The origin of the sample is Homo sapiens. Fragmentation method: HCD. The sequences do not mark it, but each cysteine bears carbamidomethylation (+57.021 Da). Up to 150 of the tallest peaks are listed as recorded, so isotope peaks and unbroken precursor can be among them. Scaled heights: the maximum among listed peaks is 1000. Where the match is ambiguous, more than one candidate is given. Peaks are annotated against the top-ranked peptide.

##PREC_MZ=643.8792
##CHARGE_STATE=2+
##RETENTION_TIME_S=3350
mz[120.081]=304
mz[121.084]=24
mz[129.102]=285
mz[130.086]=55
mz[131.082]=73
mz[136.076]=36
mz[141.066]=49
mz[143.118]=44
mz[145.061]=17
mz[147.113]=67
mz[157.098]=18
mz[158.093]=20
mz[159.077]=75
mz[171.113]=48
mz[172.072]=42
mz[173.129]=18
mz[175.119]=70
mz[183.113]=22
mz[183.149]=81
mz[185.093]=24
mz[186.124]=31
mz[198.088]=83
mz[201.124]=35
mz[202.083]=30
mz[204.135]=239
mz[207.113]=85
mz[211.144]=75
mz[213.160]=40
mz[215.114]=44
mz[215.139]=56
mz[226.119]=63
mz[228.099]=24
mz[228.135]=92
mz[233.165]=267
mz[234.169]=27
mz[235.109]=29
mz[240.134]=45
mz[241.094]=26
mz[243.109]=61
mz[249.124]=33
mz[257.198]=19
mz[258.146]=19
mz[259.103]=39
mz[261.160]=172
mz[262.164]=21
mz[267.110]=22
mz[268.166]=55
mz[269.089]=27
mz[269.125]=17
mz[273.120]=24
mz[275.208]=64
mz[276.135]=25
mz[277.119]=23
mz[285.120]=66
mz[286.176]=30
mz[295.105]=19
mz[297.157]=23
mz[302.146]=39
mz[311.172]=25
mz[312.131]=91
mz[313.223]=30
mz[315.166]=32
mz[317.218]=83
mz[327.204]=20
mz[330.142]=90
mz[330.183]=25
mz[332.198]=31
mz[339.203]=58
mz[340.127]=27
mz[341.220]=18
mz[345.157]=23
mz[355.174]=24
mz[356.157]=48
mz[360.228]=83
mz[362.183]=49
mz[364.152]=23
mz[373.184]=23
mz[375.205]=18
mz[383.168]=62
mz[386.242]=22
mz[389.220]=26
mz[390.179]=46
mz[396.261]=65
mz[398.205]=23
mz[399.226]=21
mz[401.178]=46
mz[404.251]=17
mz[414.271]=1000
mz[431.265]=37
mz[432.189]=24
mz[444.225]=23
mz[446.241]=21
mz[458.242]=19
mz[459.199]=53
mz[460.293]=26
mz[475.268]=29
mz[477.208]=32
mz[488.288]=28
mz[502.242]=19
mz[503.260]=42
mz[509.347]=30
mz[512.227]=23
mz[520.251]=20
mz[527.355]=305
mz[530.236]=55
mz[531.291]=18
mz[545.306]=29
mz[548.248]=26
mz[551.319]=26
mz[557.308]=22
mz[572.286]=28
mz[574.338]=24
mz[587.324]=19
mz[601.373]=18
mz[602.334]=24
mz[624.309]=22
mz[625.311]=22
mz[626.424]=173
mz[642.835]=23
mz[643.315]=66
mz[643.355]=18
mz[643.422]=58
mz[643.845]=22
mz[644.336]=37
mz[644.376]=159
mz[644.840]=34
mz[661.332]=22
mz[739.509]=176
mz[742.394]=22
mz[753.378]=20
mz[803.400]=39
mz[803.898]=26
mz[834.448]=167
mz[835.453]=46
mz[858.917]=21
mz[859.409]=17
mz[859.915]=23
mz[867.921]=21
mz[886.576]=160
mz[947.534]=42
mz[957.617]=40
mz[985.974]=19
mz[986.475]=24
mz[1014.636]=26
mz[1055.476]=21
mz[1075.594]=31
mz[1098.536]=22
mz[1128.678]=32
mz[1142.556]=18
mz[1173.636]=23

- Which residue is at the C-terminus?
  Lysine, K.

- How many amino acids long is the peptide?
  The peptide has 14 residues.

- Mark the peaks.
  immonium F	120.081
immonium F isotope	121.084
y1-H2O	129.102
y1-NH3	130.086
a2	131.082
b2-H2O	141.066
int LG-CO	143.118
int SG	145.061
y1	147.113
b2	159.077
int LG	171.113
int GGG	172.072
int LP-CO	183.149
y2-H2O	186.124
b3-H2O	198.088
int SGG	202.083
y2	204.135
int LP	211.144
int LV	213.160
int FL-CO	233.165
int FL-CO isotope	234.169
int GGGA	243.109
int SGGG	259.103
int FL	261.160
int FL isotope	262.164
int PLG	268.166
b4	273.120
int GAF	276.135
a5	302.146
b5-H2O	312.131
y3	317.218
b5	330.142
int AFL	332.198
int FLV	360.228
a6	373.184
b6-H2O	383.168
int GAFL	389.220
y4-H2O	396.261
b6	401.178
y4	414.271
int AFLV	431.265
a7	520.251
y5	527.355
b7-H2O	530.236
b7	548.248
y6	626.424
b8	661.332
y7	739.509
b9-H2O	742.394
y8	886.576
y9	957.617
y10	1014.636
y12	1128.678

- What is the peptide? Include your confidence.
  #1 ASGGGAFLVLPLGK 99%

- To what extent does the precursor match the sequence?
  Using the theoretical m/z of 643.8770, one obtains an error of +3.4 ppm.

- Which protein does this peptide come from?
  Coronin-1A (CORO1A, P31146), residues 53 to 66.

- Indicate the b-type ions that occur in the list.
  b2, b4, b5, b6, b7 and b8.

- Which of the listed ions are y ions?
  y1, y2, y3, y4, y5, y6, y7, y8, y9, y10 and y12.